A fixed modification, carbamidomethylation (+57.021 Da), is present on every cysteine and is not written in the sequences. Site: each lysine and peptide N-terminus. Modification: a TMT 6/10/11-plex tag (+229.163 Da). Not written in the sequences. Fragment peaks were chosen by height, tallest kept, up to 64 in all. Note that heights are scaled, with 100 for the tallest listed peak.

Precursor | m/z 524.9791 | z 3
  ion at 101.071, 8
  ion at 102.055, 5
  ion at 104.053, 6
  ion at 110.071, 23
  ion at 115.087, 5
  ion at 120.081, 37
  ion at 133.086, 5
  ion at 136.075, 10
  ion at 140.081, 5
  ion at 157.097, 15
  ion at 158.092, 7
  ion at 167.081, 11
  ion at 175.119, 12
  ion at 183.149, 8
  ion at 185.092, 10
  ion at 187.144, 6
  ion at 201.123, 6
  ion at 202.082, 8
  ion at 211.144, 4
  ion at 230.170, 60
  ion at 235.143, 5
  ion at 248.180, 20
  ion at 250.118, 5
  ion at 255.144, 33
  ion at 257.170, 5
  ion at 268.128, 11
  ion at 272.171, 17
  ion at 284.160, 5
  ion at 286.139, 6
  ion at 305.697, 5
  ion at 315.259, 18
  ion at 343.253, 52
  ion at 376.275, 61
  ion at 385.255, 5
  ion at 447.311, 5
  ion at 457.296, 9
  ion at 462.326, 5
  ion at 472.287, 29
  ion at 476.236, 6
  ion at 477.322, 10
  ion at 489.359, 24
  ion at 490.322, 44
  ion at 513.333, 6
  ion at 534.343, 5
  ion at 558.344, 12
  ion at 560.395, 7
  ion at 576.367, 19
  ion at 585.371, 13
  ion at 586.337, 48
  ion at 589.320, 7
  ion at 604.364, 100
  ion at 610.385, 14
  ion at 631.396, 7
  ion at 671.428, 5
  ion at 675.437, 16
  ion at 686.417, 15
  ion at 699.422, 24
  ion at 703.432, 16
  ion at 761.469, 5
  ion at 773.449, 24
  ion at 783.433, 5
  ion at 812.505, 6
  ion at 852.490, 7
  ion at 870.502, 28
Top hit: IFNVPSTLSLPR (firm)
PTMs: only the fixed ones | Molecular formula: C70[13C]4H122N17[15N]O19 | Bonds covered: 11 of 11 | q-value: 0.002 | Protein: Matrix metalloproteinase-19 (Mmp19, Q9JHI0) | Protein positions: 114-125 | Precursor neutral mass: 1571.915 Da | Order not shown by the fragments: none
Peak annotations: 120.081 is F immonium, 157.097 is internal-PS-CO, 158.092 is y_1-NH3, 167.081 is internal-PS-H2O, 175.119 is y_1, 183.149 is internal-LP-CO, 185.092 is internal-PS, 201.123 is internal-LS, 211.144 is internal-LP, 230.170 is cleaved tag, 255.144 is y_2-NH3, 268.128 is internal-PST-H2O, 272.171 is y_2, 284.160 is internal-VPS, 286.139 is internal-PST, 315.259 is a_1, 343.253 is b_1, 385.255 is y_3, 462.326 is a_2, 472.287 is y_4, 490.322 is b_2, 576.367 is a_3, 585.371 is y_5, 604.364 is b_3, 675.437 is a_4, 686.417 is y_6, 703.432 is b_4, 773.449 is y_7, 852.490 is y_8-H2O, 870.502 is y_8
Probable second peptide in the scan: INEILSNALK/3 at m/z 524.99, with 376.275 is y_1, 457.296 is b_2, 489.359 is y_2, 560.395 is y_3, 586.337 is b_3, 699.422 is b_4, 761.469 is y_5, 812.505 is b_5

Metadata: The sample was prepared from Mus musculus. The protease here was trypsin. These are HCD spectra acquired on Q Exactive.